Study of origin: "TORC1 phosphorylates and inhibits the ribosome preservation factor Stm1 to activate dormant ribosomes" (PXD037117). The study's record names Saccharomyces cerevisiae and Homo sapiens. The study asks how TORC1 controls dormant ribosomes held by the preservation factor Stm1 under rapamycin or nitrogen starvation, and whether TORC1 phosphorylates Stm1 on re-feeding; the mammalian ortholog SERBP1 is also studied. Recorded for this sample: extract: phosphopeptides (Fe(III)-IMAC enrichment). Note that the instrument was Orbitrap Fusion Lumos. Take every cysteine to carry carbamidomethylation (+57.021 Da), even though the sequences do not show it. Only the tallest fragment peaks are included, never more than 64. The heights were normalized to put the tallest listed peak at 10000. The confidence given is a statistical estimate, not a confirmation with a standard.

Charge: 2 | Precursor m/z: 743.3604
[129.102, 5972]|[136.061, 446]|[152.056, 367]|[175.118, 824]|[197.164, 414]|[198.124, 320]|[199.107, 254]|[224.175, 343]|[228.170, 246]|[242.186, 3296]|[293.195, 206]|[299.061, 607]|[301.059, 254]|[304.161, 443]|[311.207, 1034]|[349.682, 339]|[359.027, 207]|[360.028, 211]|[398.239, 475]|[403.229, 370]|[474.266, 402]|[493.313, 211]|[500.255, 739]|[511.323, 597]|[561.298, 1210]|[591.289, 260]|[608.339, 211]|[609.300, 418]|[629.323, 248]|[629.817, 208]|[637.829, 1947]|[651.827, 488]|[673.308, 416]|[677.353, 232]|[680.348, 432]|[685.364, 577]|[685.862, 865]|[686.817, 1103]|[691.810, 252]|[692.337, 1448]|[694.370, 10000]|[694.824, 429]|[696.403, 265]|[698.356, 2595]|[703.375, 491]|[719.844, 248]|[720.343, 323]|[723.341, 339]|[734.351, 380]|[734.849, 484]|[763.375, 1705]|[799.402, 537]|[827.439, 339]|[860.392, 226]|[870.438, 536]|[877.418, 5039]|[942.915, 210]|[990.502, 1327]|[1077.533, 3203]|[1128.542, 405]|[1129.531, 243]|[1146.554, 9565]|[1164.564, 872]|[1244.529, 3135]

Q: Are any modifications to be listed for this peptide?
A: Yes, modified as follows: phosphorylation on S3.

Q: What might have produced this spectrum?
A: IKS[+79.9663]SINAMSAVER, probability 0.98

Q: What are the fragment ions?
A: 175.118 is y1 | 304.161 is y2 | 403.229 is y3 | 474.266 is y4 | 561.298 is y5 | 692.337 is y6 | 763.375 is y7 | 877.418 is y8 | 990.502 is y9 | 1077.533 is y10 | 1244.529 is y11 | 686.817 is y12^2+ | 242.186 is b2 | 609.300 is b5 | 723.341 is b6 | 860.392 is y8-NH3 | 1146.554 is y11-H3PO4 | 637.829 is y12-H3PO4^2+ | 224.175 is b2-H2O | 311.207 is b3-H3PO4 | 398.239 is b4-H3PO4 | 511.323 is b5-H3PO4 | 591.289 is b5-H2O | 696.403 is b7-H3PO4 | 827.439 is b8-H3PO4 | 694.370 is parent-H3PO4^2+ | 734.351 is parent-H2O^2+ | 734.849 is parent-NH3^2+

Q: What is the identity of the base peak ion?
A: The peak at m/z 694.370 is the ion parent-H3PO4^2+, which here means the whole peptide after loss of phosphoric acid.